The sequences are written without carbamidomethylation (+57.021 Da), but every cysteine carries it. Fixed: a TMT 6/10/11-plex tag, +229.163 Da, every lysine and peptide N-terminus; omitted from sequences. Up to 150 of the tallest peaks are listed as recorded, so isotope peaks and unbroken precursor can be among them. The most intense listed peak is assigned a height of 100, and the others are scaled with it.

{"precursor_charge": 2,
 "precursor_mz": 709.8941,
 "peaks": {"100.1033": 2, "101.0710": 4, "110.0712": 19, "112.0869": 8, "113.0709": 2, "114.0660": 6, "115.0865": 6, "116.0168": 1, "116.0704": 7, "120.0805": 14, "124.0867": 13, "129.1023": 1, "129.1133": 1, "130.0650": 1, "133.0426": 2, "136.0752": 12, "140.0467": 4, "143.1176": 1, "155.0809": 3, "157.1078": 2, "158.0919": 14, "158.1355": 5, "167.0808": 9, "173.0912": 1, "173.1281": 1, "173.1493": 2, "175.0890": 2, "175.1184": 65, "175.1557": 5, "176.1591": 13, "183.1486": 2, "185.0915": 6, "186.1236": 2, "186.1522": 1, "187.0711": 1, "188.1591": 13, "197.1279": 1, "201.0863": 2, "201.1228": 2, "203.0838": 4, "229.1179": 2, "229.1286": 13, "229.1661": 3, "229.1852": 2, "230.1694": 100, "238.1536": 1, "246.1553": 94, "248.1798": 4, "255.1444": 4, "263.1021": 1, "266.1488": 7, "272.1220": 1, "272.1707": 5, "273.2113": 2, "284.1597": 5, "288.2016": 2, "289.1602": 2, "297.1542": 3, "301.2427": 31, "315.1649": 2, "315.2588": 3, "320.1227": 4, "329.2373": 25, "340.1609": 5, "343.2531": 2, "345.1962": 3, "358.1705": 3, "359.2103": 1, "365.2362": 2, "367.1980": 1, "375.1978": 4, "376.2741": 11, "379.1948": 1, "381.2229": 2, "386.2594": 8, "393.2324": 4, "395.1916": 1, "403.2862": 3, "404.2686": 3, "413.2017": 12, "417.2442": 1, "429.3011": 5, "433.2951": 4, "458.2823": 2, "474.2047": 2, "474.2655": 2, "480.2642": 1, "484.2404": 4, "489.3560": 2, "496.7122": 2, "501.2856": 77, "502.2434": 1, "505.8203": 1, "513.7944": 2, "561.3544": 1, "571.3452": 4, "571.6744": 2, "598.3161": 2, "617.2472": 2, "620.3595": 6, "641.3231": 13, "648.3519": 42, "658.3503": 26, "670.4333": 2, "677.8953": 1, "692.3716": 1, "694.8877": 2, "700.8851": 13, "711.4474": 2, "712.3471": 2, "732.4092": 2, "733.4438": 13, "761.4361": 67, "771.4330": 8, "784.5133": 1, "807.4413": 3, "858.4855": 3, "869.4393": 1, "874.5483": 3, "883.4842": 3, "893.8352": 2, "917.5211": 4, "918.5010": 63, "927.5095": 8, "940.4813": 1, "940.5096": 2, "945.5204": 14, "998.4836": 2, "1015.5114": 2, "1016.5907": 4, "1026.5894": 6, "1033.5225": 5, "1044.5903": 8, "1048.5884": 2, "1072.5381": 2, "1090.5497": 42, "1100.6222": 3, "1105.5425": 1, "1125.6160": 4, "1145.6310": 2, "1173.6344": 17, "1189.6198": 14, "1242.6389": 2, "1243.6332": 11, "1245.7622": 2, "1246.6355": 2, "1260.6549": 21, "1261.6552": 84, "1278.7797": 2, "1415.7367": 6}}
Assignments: 175.12 y1 +R; 246.16 y2 +A; 375.20 y3 +E; 474.27 y4 +V; 658.35 y6 +PS; 771.43 y7 +L; 918.50 y8 +F; 1033.52 y9 +D; 1090.55 y10 +G; 329.24 b1 +V; 386.26 b2 +G; 501.29 b3 +D; 648.35 b4 +F; 761.44 b5 +L; 858.49 b6 +P; 945.52 b7 +S; 1044.59 b8 +V; 1173.63 b9 +E; 157.11 y1-H2O; 158.09 y1-NH3; 229.13 y2-NH3; 358.17 y3-NH3; 641.32 y6-NH3; 1015.51 y9-H2O; 1072.54 y10-H2O; 927.51 b7-H2O; 301.24 a1; 620.36 a4; 733.44 a5; 917.52 a7; 1016.59 a8; 1145.63 a9; 700.89 precursor-H2O 2+; 167.08 int(PS-H2O); 173.09 int(EA-CO); 185.09 int(PS); 201.09 int(EA); 201.12 int(VE-CO); 229.12 int(VE); 263.10 int(DF); 266.15 int(PSV-H2O); 284.16 int(PSV); 320.12 int(GDF); 413.20 int(PSVE); 484.24 int(PSVEA); 112.09 imm. R-NH3; 120.08 imm. F; 129.11 imm. R; 230.17 whole tag
Suggested sequence: VGDFLPSVEAR (0.99)
Molecular formula: C61[13C]4H104N15[15N]O19 | Calculated monoisotopic mass: 1417.7768 Da | Mass error: -2.2 ppm | Explained intensity: 67% | Cleavages seen: 10 of 10 | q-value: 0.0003 | Stretches of unproven order: none

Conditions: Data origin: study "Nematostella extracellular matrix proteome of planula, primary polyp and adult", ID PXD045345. Organism: Nematostella vectensis. Conditions of this sample: material: decellularized mesoglea (extracellular matrix). Digestion protease: trypsin. Instrument = Q Exactive.